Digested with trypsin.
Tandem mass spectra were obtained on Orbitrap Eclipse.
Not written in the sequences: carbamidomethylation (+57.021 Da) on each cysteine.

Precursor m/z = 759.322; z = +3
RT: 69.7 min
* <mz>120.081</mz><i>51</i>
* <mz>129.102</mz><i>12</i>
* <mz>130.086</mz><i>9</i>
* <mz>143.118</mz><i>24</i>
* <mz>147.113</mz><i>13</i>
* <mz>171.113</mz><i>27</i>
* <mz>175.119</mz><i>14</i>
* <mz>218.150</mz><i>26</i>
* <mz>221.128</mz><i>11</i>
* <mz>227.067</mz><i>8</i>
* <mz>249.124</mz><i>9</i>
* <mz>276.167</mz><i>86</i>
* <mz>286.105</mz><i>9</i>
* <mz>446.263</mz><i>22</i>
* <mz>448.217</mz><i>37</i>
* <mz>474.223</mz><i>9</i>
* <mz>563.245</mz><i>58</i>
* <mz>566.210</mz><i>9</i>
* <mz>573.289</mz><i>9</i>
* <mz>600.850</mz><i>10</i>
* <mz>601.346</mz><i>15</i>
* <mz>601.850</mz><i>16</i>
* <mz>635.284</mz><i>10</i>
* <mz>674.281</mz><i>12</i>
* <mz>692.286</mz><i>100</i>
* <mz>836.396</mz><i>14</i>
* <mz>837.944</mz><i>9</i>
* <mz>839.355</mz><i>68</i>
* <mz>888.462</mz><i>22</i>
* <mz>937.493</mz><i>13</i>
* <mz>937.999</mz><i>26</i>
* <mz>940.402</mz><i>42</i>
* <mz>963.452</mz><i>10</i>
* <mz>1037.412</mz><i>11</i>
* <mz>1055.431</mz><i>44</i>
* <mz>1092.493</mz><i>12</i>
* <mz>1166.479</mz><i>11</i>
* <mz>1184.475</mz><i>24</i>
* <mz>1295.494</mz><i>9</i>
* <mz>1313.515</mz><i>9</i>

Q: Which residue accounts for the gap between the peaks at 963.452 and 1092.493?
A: Spacing 129.041 -> glutamate (E), residue mass 129.043.

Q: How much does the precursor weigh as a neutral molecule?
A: With 1.00728 as the proton mass, (m/z − 1.00728) × 3 = 2274.944 Da.

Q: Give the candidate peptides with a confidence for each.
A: VAVSSEFDQEEDTFEDGDTR
ID confidence: 0.99

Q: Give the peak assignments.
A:
120.081  F immonium
143.118  a2
171.113  b2
175.119  y1
221.128  internal TF-CO
249.124  internal TF
276.167  y2
448.217  y4
563.245  y5
573.289  b6
674.281  y6-H2O
692.286  y6
839.355  y7
940.402  y8
963.452  b9
1037.412  y9-H2O
1055.431  y9
1092.493  b10
1184.475  y10
1313.515  y11

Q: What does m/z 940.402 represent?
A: At m/z 940.402 the ion is y8, which denotes the last 8 residues (TFEDGDTR), charge 1+.

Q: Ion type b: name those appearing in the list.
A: b2, b6, b9 and b10.

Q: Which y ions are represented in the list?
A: y1, y2, y4, y5, y6, y7, y8, y9, y10 and y11.